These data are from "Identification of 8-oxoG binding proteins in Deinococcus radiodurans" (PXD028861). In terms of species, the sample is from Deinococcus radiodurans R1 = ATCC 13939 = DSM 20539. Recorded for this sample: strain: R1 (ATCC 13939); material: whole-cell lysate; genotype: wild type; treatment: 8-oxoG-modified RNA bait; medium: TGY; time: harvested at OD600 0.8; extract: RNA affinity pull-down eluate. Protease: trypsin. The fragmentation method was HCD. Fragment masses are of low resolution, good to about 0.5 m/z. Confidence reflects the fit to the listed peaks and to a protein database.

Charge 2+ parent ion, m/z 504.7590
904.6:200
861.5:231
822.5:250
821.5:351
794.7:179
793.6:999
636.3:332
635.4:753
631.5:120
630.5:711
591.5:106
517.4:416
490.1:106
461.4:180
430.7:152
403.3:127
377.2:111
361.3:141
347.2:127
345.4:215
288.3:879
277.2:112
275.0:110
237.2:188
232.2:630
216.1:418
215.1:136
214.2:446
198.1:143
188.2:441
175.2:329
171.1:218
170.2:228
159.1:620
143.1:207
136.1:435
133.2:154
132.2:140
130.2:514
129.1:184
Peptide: NTYLNDLR
Estimated probability: 0.99
Mods: none; Calculated mass: 1007.5036 Da; Explained intensity: 43%; From protein: Yellow-related protein (DR_1790, Q9RTH4); Location: 162-169; Organism: Deinococcus radiodurans; Observed mass: 1007.503 Da; Residues whose order the peaks leave open: N1-T2
Assignments: 175.2: y(1) +R, 288.3: y(2) +L, 403.3: y(3) +D, 517.4: y(4) +N, 630.5: y(5) +L, 793.6: y(6) +Y, 216.1: b(2) +NT, 198.1: b(2)-H2O, 361.3: b(3)-H2O, 188.2: a(2), 136.1: Imm-Y, 631.5: y(5) M+1, 794.7: y(6) M+1